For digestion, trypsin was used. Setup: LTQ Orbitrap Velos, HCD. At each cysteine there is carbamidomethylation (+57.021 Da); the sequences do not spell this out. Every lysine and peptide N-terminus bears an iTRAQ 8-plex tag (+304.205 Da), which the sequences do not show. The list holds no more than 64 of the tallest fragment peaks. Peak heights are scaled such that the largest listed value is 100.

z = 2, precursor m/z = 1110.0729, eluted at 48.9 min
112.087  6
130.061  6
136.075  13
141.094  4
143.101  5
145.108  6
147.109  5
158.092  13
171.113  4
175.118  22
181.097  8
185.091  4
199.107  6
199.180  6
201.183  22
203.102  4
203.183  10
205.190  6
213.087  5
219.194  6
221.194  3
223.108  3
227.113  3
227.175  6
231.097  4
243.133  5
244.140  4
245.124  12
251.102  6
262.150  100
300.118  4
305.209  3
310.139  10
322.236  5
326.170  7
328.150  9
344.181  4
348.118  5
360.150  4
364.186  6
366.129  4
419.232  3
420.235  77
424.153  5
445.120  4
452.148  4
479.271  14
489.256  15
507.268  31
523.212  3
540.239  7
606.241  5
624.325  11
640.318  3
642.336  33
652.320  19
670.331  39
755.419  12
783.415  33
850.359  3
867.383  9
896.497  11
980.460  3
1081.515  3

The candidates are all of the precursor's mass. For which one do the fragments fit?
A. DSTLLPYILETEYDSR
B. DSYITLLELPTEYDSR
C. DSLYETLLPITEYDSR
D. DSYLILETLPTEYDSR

D, peptide DSYLILETLPTEYDSR.

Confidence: 99%
Peak labels:
262.150 y2
420.235 b1
670.331 b3
642.336 a3
783.415 b4
507.268 b2
175.118 y1
652.320 b3-H2O
489.256 b2-H2O
479.271 a2
158.092 y1-NH3
136.075 immonium Y
245.124 y2-NH3
755.419 a4
896.497 b5
310.139 int PTE-H2O
867.383 y7
328.150 int PTE
181.097 int PT-H2O
326.170 int LET-H2O
540.239 y4
199.107 int PT
251.102 int SY
227.175 int LI
199.180 int LI-CO
364.186 int SYL
112.087 immonium R-NH3
213.087 int ET-H2O
243.133 int LE
348.118 int YDS-H2O
606.241 int PTEYD
344.181 int LET
366.129 int YDS
171.113 int PT-CO
360.150 y3-NH3
203.102 int ET-CO
244.140 y2-H2O
231.097 int ET
223.108 int SY-CO
850.359 y7-NH3
305.209 intact tag
980.460 y8
1081.515 y9
523.212 y4-NH3